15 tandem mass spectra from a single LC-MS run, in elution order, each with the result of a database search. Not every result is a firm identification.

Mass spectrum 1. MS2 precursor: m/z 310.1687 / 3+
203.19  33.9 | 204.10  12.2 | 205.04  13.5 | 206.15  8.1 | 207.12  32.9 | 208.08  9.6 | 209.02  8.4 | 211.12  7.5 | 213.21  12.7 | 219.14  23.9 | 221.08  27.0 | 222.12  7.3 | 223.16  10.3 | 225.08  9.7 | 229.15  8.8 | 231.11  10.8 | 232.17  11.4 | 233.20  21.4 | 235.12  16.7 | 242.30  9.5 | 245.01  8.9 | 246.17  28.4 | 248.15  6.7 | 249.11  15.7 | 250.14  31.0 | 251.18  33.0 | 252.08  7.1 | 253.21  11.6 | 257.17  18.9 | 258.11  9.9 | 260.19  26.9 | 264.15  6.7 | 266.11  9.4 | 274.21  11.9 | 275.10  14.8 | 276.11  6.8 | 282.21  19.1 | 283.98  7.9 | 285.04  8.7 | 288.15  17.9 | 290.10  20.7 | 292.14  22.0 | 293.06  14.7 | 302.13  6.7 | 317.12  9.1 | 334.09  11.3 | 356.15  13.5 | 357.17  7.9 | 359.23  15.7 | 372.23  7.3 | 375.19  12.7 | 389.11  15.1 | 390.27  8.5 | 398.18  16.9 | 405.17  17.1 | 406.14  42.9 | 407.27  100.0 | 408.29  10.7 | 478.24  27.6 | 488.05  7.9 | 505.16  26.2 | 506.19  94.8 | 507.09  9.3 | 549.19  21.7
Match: IHM[+15.9949]VDAVK (probable)
Modifications: oxidation on M3
Elemental formula: C40H69N11O12S
Share of listed intensity explained: 11%
Cleavages seen: 5 of 7
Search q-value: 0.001
Order not shown by the fragments: I1-H2, V7-K8
Identified fragments:
223.16  a2
246.17  y2
249.11  b4²⁺
251.18  b2
266.11  y5²⁺
317.12  y3
398.18  b3

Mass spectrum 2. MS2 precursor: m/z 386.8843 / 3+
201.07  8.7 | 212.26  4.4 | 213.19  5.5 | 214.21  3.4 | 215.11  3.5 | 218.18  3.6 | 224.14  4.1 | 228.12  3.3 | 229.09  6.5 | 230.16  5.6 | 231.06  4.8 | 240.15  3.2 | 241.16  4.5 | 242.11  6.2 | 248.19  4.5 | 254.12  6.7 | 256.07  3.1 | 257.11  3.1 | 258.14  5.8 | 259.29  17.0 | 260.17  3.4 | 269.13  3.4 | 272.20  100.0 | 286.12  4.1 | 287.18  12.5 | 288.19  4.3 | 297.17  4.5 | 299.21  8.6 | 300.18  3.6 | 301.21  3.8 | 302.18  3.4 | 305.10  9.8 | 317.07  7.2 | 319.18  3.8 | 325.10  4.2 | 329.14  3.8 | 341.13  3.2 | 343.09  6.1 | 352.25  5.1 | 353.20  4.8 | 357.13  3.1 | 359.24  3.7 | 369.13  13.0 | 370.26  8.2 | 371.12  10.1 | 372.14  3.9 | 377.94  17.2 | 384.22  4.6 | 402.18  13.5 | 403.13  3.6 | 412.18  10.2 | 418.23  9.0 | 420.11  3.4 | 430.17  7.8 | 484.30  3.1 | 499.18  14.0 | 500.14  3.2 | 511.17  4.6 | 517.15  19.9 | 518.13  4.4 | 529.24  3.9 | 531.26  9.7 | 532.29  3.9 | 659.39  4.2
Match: TASGIVLPDSAK (secure)
Modifications: none
Elemental formula: C50H87N13O18
Share of listed intensity explained: 29%
Cleavages seen: 6 of 11
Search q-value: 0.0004
Order not shown by the fragments: T1-G4, V6-L7, A11-K12
Identified fragments:
201.07  y2-NH3
218.18  y2
259.29  y5²⁺
287.18  y3-H2O
299.21  b4-H2O
305.10  y3
317.07  b4
402.18  y4-H2O or a5
412.18  b5-H2O
420.11  y4
430.17  b5
499.18  y5-H2O
517.15  y5
518.13  y5 13C

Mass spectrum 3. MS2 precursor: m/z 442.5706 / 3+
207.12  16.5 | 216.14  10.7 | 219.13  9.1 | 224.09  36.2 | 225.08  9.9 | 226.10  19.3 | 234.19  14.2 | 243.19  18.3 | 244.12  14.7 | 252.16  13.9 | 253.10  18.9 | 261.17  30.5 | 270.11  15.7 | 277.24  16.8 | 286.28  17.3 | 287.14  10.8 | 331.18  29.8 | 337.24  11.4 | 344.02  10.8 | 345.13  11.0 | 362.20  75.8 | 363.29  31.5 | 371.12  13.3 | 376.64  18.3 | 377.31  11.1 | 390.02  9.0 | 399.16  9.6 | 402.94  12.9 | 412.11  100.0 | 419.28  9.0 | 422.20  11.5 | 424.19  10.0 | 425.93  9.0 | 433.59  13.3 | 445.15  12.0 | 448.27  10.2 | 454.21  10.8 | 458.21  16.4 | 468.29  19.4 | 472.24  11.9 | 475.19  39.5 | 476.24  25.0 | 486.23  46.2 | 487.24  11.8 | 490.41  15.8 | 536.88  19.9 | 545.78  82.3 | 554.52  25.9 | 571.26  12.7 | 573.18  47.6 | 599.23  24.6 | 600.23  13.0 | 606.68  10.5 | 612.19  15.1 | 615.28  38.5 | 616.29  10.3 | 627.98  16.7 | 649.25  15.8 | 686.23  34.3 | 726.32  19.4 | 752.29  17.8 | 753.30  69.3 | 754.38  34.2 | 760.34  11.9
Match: AFQNLHGINPSK (secure)
Modifications: none
Elemental formula: C59H92N18O17
Share of listed intensity explained: 15%
Cleavages seen: 8 of 11
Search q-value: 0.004
Order not shown by the fragments: N4-L5, G7-I8, S11-K12
Identified fragments:
219.13  b2
234.19  y2
331.18  y3
376.64  y7²⁺
445.15  y4
490.41  y9²⁺
554.52  y10²⁺
615.28  y6
616.29  y6 13C
627.98  y11²⁺
752.29  y7

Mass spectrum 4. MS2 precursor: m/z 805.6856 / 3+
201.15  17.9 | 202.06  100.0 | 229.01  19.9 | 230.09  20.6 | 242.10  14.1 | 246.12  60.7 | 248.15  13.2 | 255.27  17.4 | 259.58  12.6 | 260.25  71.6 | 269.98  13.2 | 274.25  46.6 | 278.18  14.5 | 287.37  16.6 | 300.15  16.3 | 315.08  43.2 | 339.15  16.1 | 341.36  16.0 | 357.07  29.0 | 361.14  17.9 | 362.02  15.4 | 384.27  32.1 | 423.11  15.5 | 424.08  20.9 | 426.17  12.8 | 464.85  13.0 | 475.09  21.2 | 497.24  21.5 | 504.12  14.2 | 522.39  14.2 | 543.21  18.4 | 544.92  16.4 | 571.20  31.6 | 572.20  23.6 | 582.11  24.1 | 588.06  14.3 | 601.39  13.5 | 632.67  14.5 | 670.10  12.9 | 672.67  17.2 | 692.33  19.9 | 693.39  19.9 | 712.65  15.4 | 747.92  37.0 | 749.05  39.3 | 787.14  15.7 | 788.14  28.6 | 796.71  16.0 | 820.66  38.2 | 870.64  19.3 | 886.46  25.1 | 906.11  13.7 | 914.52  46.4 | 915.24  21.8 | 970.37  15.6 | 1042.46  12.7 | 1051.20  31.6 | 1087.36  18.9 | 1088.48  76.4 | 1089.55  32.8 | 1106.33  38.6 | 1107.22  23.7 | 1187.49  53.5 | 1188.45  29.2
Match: SNIC[+57.0215]ISTGSAC[+57.0215]SAGYHGPSETMK (secure)
Modifications: carbamidomethylation on C4 and carbamidomethylation on C11
Elemental formula: C97H155N29O37S3
Share of listed intensity explained: 33%
Cleavages seen: 12 of 22
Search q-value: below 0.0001
Order not shown by the fragments: S1-N2, S6-T7, G8-A10, S12-A13, G14-Y15, P18-T21, M22-K23
Identified fragments:
202.06  b2
278.18  y2
315.08  b3
361.14  y3-H2O
475.09  b4
571.20  b5-NH3
588.06  b5
632.67  y12²⁺
692.33  y6
712.65  y13²⁺
749.05  y7
820.66  y16²⁺
886.46  y8
914.52  y18²⁺
1051.20  y20²⁺
1106.33  y10
1107.22  y10 13C

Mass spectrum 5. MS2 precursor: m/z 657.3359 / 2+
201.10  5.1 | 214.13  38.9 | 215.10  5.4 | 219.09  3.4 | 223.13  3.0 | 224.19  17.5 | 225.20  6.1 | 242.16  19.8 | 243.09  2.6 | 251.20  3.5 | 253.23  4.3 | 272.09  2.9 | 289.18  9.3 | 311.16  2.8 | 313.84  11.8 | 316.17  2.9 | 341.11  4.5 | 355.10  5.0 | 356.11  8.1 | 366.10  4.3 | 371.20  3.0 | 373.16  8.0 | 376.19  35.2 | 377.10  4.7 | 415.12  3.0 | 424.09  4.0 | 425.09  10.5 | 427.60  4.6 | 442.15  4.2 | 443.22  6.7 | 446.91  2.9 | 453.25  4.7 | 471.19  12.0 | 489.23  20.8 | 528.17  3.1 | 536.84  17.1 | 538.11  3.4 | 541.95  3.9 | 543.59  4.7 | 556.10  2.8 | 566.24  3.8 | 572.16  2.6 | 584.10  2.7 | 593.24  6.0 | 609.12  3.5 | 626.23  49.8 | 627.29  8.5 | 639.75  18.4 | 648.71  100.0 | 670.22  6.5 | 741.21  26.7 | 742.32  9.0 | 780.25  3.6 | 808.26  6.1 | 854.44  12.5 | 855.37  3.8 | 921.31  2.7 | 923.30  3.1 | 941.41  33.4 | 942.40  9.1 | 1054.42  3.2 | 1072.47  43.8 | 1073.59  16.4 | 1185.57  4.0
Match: QLMSLDHISGGR (secure)
Modifications: none
Elemental formula: C54H92N18O18S
Share of listed intensity explained: 80%
Cleavages seen: 9 of 11
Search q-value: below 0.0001
Order not shown by the fragments: G10-R12
Identified fragments:
214.13  a2
224.19  b2-H2O
242.16  b2
272.09  y3-NH3
289.18  y3
313.84  y6²⁺
355.10  b3-H2O
356.11  b3-NH3
371.20  y7²⁺
373.16  b3
376.19  y4
377.10  y4 13C
442.15  b4-H2O
443.22  b4-NH3
471.19  y5-H2O or y9²⁺
489.23  y5
536.84  y10²⁺
593.24  y11²⁺
626.23  y6
627.29  y6 13C
648.71  p-H2O²⁺
670.22  b6-H2O
741.21  y7
742.32  y7 13C
808.26  b7-NH3
854.44  y8
855.37  y8 13C
941.41  y9
942.40  y9 13C
1072.47  y10
1073.59  y10 13C
1185.57  y11

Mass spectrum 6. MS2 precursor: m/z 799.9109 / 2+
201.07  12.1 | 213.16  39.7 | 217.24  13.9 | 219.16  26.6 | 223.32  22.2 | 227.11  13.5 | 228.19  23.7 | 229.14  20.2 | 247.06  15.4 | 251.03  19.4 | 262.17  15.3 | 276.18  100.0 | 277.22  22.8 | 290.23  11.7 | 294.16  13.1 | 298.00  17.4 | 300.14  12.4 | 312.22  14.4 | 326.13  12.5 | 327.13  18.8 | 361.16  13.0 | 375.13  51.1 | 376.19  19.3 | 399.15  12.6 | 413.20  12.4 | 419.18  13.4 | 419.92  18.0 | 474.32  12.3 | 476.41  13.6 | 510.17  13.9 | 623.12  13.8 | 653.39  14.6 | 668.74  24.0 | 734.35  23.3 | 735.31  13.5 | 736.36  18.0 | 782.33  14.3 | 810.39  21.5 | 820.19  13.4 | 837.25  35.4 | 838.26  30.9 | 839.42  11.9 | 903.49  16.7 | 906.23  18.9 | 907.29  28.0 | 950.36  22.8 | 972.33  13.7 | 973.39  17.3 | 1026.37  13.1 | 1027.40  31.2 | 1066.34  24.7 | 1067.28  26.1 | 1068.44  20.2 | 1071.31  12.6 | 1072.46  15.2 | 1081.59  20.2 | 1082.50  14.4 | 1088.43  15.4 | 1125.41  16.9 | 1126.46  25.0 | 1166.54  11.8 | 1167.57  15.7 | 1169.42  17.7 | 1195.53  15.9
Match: FVQVVTDKFSGDTR (probable)
Modifications: none
Elemental formula: C71H111N19O23
Share of listed intensity explained: 20%
Cleavages seen: 6 of 13
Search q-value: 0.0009
Order not shown by the fragments: F1-V2, T6-D7, K8-D12, T13-R14
Identified fragments:
219.16  a2
247.06  b2
276.18  y2
375.13  b3
474.32  b4
810.39  y7
1026.37  y9
1125.41  y10

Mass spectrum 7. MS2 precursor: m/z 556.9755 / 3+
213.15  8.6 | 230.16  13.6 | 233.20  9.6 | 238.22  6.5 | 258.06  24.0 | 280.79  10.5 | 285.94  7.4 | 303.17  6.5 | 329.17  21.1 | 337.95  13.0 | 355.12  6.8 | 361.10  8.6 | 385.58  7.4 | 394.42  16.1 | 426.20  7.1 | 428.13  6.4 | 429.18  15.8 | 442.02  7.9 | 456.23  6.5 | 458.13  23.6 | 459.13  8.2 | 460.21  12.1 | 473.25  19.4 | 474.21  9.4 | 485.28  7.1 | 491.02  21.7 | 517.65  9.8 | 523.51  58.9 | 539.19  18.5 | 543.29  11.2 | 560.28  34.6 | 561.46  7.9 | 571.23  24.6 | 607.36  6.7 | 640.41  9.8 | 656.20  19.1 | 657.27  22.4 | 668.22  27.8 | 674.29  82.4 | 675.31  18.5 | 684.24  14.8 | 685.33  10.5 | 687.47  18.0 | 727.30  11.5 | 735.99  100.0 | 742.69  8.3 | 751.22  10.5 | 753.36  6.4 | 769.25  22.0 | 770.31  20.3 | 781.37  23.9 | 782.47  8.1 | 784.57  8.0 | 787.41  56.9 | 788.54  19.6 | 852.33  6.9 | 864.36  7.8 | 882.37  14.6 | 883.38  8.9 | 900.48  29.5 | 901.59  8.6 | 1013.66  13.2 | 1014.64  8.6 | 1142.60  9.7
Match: TPPC[+57.0215]AELIINSGIKR (secure)
Modifications: carbamidomethylation on C4
Elemental formula: C72H125N21O22S
Share of listed intensity explained: 59%
Cleavages seen: 12 of 14
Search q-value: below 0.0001
Order not shown by the fragments: G12-I13, K14-R15
Identified fragments:
280.79  y5²⁺
303.17  y2
394.42  y7²⁺
428.13  a4
473.25  y4
523.51  y14³⁺
543.29  y5-NH3
560.28  y5
561.46  y5 13C
607.36  y11²⁺
656.20  b6
657.27  y6-NH3
674.29  y6
675.31  y6 13C
687.47  y12²⁺
735.99  y13²⁺
769.25  b7
784.57  y14²⁺
787.41  y7
788.54  y7 13C
864.36  b8-H2O
882.37  b8
883.38  b8 13C
900.48  y8
901.59  y8 13C
1013.66  y9
1014.64  y9 13C
1142.60  y10

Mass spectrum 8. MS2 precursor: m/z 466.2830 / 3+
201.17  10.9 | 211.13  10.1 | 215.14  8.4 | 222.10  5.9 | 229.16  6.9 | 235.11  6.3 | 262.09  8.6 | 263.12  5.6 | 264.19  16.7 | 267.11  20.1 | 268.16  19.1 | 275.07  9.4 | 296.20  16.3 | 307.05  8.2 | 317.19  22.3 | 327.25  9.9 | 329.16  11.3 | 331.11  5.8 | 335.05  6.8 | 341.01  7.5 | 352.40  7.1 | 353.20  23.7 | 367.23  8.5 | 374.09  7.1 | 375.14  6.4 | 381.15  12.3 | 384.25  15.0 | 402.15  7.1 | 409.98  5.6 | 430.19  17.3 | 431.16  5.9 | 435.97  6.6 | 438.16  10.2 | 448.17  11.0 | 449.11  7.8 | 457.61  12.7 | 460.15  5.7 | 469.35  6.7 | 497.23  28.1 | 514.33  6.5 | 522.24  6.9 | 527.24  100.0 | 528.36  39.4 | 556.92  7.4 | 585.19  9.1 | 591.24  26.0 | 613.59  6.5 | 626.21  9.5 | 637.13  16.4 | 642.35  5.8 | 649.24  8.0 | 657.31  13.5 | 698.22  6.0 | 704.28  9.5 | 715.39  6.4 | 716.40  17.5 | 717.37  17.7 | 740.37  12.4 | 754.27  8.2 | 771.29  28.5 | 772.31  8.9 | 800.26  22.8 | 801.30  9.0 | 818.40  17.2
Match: KVVGLC[+57.0215]NVPIGIK (secure)
Modifications: carbamidomethylation on C6
Elemental formula: C63H113N17O16S
Share of listed intensity explained: 40%
Cleavages seen: 9 of 12
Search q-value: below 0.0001
Order not shown by the fragments: K1-V2, G11-K13
Identified fragments:
264.19  y5²⁺
317.19  y3
327.25  b3
329.16  b6²⁺
384.25  b4
430.19  y4
431.16  y4 13C
497.23  b5
527.24  y5
528.36  y5 13C
585.19  y11²⁺
657.31  b6
740.37  y7
771.29  b7
772.31  b7 13C

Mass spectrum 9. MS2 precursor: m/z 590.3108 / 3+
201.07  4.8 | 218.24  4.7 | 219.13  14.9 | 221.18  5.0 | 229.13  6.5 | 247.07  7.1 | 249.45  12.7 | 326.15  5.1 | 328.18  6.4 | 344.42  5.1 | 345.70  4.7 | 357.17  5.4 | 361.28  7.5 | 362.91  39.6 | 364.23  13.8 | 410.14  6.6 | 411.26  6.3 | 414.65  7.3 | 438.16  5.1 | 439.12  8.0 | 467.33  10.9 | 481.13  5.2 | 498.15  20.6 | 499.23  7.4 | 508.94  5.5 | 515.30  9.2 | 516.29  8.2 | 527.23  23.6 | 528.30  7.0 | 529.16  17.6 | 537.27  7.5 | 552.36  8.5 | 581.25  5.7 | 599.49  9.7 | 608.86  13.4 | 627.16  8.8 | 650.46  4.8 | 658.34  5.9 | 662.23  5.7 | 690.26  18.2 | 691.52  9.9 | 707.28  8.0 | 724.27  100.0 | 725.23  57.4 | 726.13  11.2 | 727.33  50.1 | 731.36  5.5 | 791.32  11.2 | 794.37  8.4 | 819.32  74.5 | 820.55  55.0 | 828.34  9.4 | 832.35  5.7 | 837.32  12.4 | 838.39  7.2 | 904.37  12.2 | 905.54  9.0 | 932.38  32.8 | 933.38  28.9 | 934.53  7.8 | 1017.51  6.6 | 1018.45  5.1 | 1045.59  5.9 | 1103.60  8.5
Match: RAEIGYEIIPEHWR (secure)
Modifications: none
Elemental formula: C81H121N23O22
Share of listed intensity explained: 49%
Cleavages seen: 9 of 13
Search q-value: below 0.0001
Order not shown by the fragments: R1-E3, H12-R14
Identified fragments:
249.45  y3²⁺
345.70  b6²⁺
357.17  b3
362.91  y5²⁺
410.14  b7²⁺
481.13  y3-NH3
498.15  y3
527.23  b5
528.30  b5 13C
627.16  y4
650.46  y10²⁺
690.26  b6
707.28  y5-NH3 or y11²⁺
724.27  y5
725.23  y5 13C
819.32  b7
837.32  y6
838.39  y6 13C
932.38  b8
1045.59  b9

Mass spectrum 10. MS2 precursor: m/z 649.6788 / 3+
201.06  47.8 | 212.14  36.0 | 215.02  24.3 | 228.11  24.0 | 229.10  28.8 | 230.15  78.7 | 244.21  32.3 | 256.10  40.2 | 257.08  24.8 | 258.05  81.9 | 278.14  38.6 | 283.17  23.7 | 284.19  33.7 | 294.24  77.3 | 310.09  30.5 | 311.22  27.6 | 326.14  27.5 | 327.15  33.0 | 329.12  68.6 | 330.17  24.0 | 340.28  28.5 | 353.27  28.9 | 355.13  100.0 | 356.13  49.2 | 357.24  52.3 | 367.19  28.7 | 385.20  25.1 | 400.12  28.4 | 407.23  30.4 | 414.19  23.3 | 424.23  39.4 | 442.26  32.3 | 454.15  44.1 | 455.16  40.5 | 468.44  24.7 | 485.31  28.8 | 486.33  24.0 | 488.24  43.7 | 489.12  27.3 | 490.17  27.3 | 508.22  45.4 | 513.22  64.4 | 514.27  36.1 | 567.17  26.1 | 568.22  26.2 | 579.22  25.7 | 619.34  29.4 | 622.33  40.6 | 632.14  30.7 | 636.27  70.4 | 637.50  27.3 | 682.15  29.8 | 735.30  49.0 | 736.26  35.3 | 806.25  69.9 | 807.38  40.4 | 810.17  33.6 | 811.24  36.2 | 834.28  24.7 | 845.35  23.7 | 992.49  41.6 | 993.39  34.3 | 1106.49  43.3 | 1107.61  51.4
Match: GAEALAVTQNGEAVQTIFK (secure)
Modifications: none
Elemental formula: C85H139N23O29
Share of listed intensity explained: 31%
Cleavages seen: 12 of 18
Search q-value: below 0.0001
Order not shown by the fragments: G1-E3, V7-Q9, E12-A13, F18-K19
Identified fragments:
258.05  b3
294.24  y2
329.12  b4
407.23  y3
414.19  a5
442.26  b5
468.44  y8²⁺
490.17  y4-H2O
508.22  y4
513.22  b6
619.34  y5-NH3
636.27  y5
735.30  y6
810.17  y15²⁺
845.35  y16²⁺
992.49  y9
1106.49  y10

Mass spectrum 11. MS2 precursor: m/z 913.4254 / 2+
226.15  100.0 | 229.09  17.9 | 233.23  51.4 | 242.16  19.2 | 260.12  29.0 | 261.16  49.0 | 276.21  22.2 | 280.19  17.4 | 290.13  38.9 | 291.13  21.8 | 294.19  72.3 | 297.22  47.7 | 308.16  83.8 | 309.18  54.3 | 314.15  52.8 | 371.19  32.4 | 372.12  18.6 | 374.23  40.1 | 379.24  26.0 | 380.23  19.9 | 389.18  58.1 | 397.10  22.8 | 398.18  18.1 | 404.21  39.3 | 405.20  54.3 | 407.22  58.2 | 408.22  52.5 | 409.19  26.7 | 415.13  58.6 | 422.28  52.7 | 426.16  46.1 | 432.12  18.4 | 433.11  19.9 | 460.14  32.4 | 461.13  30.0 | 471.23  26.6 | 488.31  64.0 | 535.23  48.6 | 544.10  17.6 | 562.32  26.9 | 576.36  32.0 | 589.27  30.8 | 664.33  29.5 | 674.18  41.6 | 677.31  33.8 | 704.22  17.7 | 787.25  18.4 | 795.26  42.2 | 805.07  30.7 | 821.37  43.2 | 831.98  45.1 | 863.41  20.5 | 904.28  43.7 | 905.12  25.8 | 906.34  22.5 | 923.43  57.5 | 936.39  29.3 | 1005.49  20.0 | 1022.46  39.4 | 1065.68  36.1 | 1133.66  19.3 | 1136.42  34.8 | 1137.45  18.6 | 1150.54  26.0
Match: YPQAETAEDFWNNLK (secure)
Modifications: none
Elemental formula: C83H116N20O27
Share of listed intensity explained: 31%
Cleavages seen: 12 of 14
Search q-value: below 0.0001
Order not shown by the fragments: F10-W11, L14-K15
Identified fragments:
233.23  a2
242.16  y2-H2O
260.12  y2
261.16  b2
371.19  b3-H2O
374.23  y3
389.18  b3
432.12  a4
460.14  b4
471.23  y4-NH3
488.31  y4
589.27  b5
821.37  y6
831.98  y14²⁺
904.28  p-H2O²⁺
936.39  y7
1005.49  b9
1065.68  y8
1136.42  y9
1137.45  y9 13C

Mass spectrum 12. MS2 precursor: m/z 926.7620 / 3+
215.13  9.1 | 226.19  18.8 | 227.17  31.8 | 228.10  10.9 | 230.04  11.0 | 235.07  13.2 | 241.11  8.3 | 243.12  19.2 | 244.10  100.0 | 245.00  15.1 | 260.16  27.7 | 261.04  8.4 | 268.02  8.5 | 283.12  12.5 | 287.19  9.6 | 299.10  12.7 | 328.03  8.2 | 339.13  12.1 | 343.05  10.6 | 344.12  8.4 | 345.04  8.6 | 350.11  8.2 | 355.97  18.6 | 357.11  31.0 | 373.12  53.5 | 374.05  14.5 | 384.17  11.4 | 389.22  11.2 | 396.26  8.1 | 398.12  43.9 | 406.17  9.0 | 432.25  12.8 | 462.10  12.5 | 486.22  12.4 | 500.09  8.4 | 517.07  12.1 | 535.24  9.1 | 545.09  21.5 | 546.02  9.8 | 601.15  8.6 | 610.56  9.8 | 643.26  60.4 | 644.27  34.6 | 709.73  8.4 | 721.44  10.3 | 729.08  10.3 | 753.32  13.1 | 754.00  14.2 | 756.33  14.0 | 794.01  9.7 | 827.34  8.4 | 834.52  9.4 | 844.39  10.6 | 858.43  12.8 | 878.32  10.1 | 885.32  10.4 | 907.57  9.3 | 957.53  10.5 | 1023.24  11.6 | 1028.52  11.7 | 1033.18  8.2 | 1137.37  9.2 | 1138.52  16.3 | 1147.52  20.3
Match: DQELNDSYVETSFLDHELPNGDLK (probable)
Modifications: none
Elemental formula: C120H180N30O46
Share of listed intensity explained: 35%
Cleavages seen: 9 of 23
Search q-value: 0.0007
Order not shown by the fragments: D1-Q2, N5-Y8, V9-H16, P19-N20, G21-D22, L23-K24
Identified fragments:
243.12  y2-NH3
244.10  b2
260.16  y2
345.04  a3
373.12  b3
374.05  b3 13C
432.25  y4
486.22  b4
643.26  y6
756.33  y7
885.32  y8
907.57  y16²⁺
1147.52  y20²⁺

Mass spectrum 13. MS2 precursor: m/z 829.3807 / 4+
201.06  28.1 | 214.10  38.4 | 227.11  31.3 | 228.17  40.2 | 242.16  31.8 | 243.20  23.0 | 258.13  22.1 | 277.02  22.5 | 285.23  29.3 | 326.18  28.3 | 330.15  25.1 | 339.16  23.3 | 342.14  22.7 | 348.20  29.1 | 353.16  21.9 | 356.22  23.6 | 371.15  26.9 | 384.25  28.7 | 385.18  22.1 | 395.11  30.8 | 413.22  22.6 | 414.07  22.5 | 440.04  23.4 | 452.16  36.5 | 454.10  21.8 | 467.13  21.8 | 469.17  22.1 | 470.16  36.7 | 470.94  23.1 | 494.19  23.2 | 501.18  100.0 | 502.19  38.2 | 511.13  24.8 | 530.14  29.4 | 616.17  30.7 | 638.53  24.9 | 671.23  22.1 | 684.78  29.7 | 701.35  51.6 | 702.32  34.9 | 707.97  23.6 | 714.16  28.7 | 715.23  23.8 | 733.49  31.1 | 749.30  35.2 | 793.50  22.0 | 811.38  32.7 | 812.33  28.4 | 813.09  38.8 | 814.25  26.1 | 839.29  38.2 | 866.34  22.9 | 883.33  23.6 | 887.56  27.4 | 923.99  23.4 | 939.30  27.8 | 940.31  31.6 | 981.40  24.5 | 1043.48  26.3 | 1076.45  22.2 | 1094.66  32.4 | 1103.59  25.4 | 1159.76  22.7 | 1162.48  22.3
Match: EAFEAC[+57.0215]MPIFSLM[+15.9949]GENIQYQGPAGSGQHTK (favoured); else EAFEAC[+57.0215]M[+15.9949]PIFSLMGENIQYQGPAGSGQHTK (outside chance)
Identified fragments, taking the likeliest candidate:
201.06  b2
330.15  b3-H2O
348.20  b3
470.16  y10²⁺
530.14  b5-H2O
714.16  y7
793.50  y15²⁺
839.29  b7
939.30  y10

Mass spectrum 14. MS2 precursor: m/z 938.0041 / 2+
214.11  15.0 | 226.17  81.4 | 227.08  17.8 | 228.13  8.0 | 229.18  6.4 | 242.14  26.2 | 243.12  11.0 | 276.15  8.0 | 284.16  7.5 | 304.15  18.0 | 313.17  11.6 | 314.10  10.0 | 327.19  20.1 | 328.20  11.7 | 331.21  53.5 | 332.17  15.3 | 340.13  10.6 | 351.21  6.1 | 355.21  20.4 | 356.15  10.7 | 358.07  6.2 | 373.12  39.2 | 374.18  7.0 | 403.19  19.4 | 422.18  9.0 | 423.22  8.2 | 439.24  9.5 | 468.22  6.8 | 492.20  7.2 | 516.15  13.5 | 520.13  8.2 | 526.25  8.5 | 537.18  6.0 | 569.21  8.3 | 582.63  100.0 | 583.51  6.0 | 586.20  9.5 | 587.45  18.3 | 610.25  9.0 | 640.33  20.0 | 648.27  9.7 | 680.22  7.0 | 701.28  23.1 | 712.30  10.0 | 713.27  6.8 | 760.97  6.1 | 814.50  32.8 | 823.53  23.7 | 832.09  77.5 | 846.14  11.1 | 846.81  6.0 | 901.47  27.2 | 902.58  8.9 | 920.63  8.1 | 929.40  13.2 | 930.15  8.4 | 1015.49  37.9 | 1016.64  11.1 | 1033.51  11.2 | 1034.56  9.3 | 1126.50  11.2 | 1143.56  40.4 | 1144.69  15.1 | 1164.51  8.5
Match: AIGLLEDLGAIEYADRR (secure)
Modifications: none
Elemental formula: C82H135N23O27
Share of listed intensity explained: 28%
Cleavages seen: 7 of 16
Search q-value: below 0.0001
Order not shown by the fragments: A1-I2, E6-D7, L8-E12, Y13-D15
Identified fragments:
214.11  a3
242.14  b3
313.17  y2-H2O
327.19  a4
331.21  y2
355.21  b4
468.22  b5
569.21  a6
582.63  y10²⁺
680.22  y5
712.30  b7
760.97  y13²⁺
846.14  y15²⁺
1033.51  y9-NH3
1034.56  y9-NH3 13C

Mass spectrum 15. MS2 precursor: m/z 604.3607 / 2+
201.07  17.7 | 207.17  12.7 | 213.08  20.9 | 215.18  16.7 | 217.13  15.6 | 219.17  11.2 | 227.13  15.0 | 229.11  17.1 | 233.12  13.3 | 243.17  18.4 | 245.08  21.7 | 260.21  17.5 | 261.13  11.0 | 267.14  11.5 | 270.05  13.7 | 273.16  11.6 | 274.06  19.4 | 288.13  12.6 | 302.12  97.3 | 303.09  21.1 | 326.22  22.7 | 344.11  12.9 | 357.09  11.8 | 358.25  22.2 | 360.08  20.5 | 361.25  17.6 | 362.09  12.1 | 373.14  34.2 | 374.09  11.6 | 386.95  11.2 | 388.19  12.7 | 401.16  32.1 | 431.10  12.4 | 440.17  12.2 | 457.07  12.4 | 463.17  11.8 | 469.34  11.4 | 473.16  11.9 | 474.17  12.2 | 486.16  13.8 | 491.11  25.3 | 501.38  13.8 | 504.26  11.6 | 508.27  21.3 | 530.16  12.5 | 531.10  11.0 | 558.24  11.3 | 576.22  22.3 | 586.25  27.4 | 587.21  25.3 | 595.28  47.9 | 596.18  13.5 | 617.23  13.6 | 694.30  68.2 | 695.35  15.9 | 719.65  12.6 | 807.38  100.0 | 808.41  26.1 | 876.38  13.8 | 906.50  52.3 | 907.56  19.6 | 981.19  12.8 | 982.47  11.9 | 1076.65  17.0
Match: MGLVIVSFTIK (secure)
Modifications: none
Elemental formula: C57H98N12O14S
Share of listed intensity explained: 40%
Cleavages seen: 6 of 10
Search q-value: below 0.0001
Order not shown by the fragments: G2-L3, V6-S7, F8-T9, I10-K11
Identified fragments:
260.21  y2
274.06  a3
302.12  b3
344.11  y3-NH3
373.14  a4
401.16  b4
508.27  y4
694.30  y6
695.35  y6 13C
807.38  y7
808.41  y7 13C
906.50  y8
907.56  y8 13C
1076.65  y10

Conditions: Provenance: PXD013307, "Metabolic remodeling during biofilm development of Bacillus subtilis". Material from Bacillus subtilis subsp. subtilis NCIB 3610 = ATCC 6051 = DSM 10 was analysed. Proteolysis: trypsin. The method of fragmentation was HCD. MS2 resolution: low (0.5 m/z tolerance).